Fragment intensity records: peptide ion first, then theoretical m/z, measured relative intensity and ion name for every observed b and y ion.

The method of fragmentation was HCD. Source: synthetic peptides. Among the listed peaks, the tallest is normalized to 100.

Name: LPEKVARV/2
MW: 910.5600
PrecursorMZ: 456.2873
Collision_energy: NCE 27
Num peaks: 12
211.144 4 b2
286.698 1 y5²⁺
340.187 2 b3
345.224 4 y3
351.219 3 y6²⁺
397.748 3 b7²⁺
399.745 100 y7²⁺
444.293 9 y4
468.282 1 b4
572.388 13 y5
701.430 17 y6
798.483 9 y7

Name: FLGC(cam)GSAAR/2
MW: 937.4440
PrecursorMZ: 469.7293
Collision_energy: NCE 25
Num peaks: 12
175.119 2 y1
261.160 18 b2
311.142 3 y6²⁺
317.193 1 y3
318.181 3 b3
339.653 2 y7²⁺
396.195 7 y8²⁺
404.225 2 y4
461.247 13 y5
621.277 9 y6
678.299 100 y7
791.383 11 y8

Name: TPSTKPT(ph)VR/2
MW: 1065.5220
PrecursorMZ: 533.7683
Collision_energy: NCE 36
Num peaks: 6
175.119 67 y1
199.108 72 b2
274.187 100 y2
286.140 47 b3
483.244 37 y8²⁺
868.429 31 y7

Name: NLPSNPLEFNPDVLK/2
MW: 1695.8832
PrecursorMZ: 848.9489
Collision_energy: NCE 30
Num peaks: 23
147.113 10 y1
228.134 20 b2
260.197 13 y2
325.187 14 b3
359.265 6 y3
412.219 2 b4
526.262 2 b5
571.345 31 y5
586.322 20 y10²⁺
623.315 1 b6
643.343 11 y11²⁺
685.388 23 y6
735.385 79 y13²⁺
736.399 16 b7
791.927 6 y14²⁺
832.456 38 y7
961.499 29 y8
1074.583 12 y9
1126.553 2 b10
1171.636 100 y10
1285.679 12 y11
1372.711 12 y12
1469.763 34 y13

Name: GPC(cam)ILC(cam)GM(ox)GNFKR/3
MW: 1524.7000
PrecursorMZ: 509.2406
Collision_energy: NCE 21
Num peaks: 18
155.081 16 b2
175.119 3 y1
311.177 2 y5²⁺
315.112 36 b3
384.695 2 y6²⁺
413.205 9 y7²⁺
428.196 15 b4
450.282 3 y3
493.221 42 y8²⁺
541.280 8 b5
549.763 100 y9²⁺
606.305 84 y10²⁺
621.347 3 y5
686.320 90 y11²⁺
701.311 3 b6
758.332 1 b7
825.404 3 y7
985.434 1 y8

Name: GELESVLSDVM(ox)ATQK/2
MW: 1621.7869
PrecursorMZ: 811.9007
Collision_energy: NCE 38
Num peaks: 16
147.113 13 y1
187.071 100 b2
275.171 20 y2
300.155 55 b3
376.219 50 y3
429.198 6 b4
447.256 43 y4
594.292 23 y5
615.298 5 b6
693.360 17 y6
808.387 12 y7
895.419 28 y8
1008.503 23 y9
1107.571 3 y10
1194.604 6 y11
1323.646 2 y12